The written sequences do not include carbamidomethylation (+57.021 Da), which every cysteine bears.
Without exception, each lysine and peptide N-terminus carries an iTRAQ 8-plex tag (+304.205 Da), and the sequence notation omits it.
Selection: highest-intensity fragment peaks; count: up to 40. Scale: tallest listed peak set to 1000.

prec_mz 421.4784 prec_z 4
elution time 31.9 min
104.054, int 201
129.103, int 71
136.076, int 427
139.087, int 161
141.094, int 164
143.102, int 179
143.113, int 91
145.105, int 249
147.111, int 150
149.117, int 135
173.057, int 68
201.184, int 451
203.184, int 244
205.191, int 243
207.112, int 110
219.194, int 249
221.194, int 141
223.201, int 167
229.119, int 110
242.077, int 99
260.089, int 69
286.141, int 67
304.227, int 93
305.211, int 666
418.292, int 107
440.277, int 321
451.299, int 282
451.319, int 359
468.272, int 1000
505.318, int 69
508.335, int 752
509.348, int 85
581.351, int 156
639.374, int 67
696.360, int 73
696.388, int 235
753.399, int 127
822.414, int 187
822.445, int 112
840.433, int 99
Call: YIDGSFGMGK, near certain
Modifications: only the fixed ones
Formula: C62[13C]14H119N17[15N]2O21S
Intensity explained: 53%
Organism: Felis catus
Neutral mass: 1681.884 Da
Residues whose order the peaks leave open: F6-G7
Peak identities:
ion	m/z
Imm-M	104.054
Imm-Y	136.076
whole tag	305.211
a1	440.277
y1	451.319
b1	468.272
y2	508.335
b2	581.351
y3	639.374
b3	696.388
b4	753.399
b5-H2O	822.414
b5	840.433

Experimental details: Biological source: Felis catus. Digestion enzyme: trypsin. For these measurements the instrument was TripleTOF 5600.